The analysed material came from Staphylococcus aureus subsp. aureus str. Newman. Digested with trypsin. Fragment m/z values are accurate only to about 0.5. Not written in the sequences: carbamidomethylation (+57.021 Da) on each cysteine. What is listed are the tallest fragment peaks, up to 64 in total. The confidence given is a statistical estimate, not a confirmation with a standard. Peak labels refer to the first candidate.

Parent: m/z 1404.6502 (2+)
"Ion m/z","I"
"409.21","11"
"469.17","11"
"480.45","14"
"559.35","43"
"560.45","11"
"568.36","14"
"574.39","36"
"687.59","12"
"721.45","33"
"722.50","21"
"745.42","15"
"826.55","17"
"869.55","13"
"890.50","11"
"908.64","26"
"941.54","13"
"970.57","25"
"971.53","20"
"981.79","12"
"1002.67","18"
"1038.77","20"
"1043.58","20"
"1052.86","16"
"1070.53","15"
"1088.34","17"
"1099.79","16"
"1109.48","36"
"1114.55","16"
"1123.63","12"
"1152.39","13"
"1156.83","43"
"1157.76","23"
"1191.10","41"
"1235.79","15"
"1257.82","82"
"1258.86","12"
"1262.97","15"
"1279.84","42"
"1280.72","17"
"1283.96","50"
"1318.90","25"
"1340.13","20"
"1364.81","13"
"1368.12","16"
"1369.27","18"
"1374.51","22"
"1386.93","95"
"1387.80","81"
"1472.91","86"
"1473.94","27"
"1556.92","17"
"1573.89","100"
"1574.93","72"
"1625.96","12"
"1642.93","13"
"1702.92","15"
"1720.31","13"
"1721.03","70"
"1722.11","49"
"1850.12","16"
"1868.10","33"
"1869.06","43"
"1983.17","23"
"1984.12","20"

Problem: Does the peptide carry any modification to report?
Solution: Yes, it carries a heavy SILAC label on K24.

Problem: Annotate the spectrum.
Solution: y5 559.35, y7 +FY 869.55, y8 +T 970.57, y9 +E 1099.79, y10 +G 1156.83, y11 +T 1257.82, y13 +SQ 1472.91, y14 +T 1573.89, y15 +F 1721.03, y16 +F 1868.10, y17 +D 1983.17, y19^2+ +FS 1109.48, y22^2+ +GEY 1283.96, b7 826.55, b8 +D 941.54, b10 +FF 1235.79, y14-NH3 1556.92, y15-H2O 1702.92, y16-H2O 1850.12, b5-H2O 574.39, b6-H2O 721.45, b9-H2O 1070.53, b11-H2O or b23-H2O^2+ 1318.90, y5 iso1 560.45, y10 iso1 1157.76, y11 iso1 1258.86, y13 iso1 1473.94, y14 iso1 1574.93, y15 iso1 1722.11, y16 iso1 1869.06, y17 iso1 1984.12

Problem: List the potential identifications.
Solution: ELGEYFSDFFTSQTGETFYPHVAK(+8.01) (firm)

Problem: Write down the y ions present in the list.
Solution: y5, y7, y8, y9, y10, y11, y13, y14, y15, y16, y17, y19 and y22.

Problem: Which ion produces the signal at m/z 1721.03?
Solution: m/z 1721.03 is identified as y15, representing the last 15 residues (FTSQTGETFYPHVAK), charge 1+.